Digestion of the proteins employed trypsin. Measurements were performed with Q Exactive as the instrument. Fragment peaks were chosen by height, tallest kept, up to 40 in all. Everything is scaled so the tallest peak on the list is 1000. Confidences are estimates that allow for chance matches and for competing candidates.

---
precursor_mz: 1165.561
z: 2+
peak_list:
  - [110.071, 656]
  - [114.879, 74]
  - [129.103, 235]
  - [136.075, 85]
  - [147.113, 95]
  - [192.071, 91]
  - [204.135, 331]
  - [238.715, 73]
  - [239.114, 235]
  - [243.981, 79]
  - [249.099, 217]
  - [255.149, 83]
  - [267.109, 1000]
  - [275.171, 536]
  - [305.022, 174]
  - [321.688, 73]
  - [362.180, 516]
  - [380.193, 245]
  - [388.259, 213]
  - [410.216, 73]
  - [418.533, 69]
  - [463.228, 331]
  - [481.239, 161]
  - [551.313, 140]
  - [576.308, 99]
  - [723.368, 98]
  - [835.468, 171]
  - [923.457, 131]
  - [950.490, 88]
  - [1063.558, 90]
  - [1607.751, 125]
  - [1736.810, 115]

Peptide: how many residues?
Number of residues: 21.

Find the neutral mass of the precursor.
2329.107 Da, i.e. (m/z − 1.00728) × 2.

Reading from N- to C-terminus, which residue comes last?
Lysine, written K.

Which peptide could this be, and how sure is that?
- HELTIEEADNDLDGLNYLAGK (confidence 0.99)

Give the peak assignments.
110.071  immonium H
129.103  y1-H2O
136.075  immonium Y
147.113  y1
204.135  y2
239.114  a2
249.099  b2-H2O
267.109  b2
275.171  y3
362.180  b3-H2O
380.193  b3
388.259  y4
463.228  b4-H2O
481.239  b4
551.313  y5
576.308  b5-H2O
723.368  b6
835.468  y8
923.457  b8
950.490  y9
1063.558  y10
1607.751  y15
1736.810  y16

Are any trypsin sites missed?
Zero missed sites.

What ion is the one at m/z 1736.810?
Identity of m/z 1736.810: y16 - the last 16 residues (EEADNDLDGLNYLAGK), charge 1+.